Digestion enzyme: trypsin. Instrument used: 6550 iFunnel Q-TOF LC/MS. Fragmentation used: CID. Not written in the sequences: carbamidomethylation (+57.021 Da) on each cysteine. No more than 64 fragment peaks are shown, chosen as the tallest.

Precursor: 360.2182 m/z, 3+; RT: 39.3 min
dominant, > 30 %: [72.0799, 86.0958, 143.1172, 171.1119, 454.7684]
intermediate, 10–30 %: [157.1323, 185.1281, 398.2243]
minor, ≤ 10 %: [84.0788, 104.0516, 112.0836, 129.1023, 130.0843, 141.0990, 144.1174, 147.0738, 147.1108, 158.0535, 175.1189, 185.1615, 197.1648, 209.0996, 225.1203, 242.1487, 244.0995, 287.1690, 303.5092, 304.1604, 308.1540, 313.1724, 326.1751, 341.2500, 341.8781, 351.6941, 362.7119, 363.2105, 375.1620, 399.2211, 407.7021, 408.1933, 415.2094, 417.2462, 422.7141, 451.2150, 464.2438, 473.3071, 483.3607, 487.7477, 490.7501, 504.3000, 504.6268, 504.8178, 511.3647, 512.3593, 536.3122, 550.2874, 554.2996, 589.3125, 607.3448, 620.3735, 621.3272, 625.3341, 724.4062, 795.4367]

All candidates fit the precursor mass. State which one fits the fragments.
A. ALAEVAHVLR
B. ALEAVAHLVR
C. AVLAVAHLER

Answer C: AVLAVAHLER. A count of matched b and y ions gives 3 for A, 3 for B and 13 for C.

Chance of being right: 99%
Fragment assignments:
72.0799,imm V
86.0958,imm L/I
143.1172,a2
157.1323,internal LA-CO
171.1119,b2
175.1189,y1
185.1281,internal LA
242.1487,internal AVA
304.1604,y2
313.1724,y5 2+
362.7119,y6 2+
398.2243,y7 2+
417.2462,y3
454.7684,y8 2+
504.3000,y9 2+
554.2996,y4
625.3341,y5
724.4062,y6
795.4367,y7